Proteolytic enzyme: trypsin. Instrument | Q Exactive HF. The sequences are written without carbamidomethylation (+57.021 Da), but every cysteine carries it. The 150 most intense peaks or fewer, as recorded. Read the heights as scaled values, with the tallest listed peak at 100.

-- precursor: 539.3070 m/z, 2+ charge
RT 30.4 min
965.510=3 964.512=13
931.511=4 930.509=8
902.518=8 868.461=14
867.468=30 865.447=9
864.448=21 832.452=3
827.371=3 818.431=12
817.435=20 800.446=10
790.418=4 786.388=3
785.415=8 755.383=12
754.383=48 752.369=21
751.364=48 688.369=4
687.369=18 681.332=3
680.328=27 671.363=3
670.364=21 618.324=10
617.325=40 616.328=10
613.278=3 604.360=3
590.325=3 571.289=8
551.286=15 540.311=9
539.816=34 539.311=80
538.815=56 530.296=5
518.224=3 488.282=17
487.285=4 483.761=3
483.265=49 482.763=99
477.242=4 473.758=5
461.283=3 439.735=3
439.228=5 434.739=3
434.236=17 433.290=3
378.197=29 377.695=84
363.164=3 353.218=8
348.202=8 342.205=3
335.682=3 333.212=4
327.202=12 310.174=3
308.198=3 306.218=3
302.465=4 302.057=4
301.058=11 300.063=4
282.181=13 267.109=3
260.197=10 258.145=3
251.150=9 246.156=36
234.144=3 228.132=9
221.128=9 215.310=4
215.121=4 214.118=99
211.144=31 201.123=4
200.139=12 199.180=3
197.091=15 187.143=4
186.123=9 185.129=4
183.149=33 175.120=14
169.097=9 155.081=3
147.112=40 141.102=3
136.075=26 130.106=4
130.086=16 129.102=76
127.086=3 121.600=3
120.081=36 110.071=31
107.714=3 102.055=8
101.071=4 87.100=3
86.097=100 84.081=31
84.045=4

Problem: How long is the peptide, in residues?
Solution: 9 amino acid residues.

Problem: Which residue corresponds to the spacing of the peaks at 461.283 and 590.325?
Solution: That is a gap of 129.042, so it matches glutamate (E) (residue mass 129.043).

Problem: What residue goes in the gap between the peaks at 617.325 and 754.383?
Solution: Observed 137.058, residue mass 137.059, matched to histidine (H).

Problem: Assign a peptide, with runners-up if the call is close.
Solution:
  IPLHEIEAR (99%)

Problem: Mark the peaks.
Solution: immonium E-H2O (84.045) | immonium L/I (86.097) | immonium L/I+i (87.100) | immonium E (102.055) | immonium H (110.071) | y1 (175.120) | a2 (183.149) | b2 (211.144) | y2 (246.156) | internal LH (251.150) | internal HE (267.109) | b3-H2O (306.218) | internal PLH (348.202) | y6²⁺ (377.695) | y6²⁺+i (378.197) | a4 (433.290) | y7²⁺ (434.236) | y7²⁺+i (434.739) | b4 (461.283) | y8-H2O²⁺ (473.758) | internal PLHE (477.242) | y8²⁺ (482.763) | y8²⁺+i (483.265) | y4 (488.282) | prec-H2O²⁺ (530.296) | b5 (590.325) | y5 (617.325) | y5+i (618.324) | y6 (754.383) | y6+i (755.383) | b7 (832.452) | y7 (867.468) | y8 (964.512) | y8+i (965.510)

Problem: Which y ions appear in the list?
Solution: y1, y2, y4, y5, y6, y7 and y8.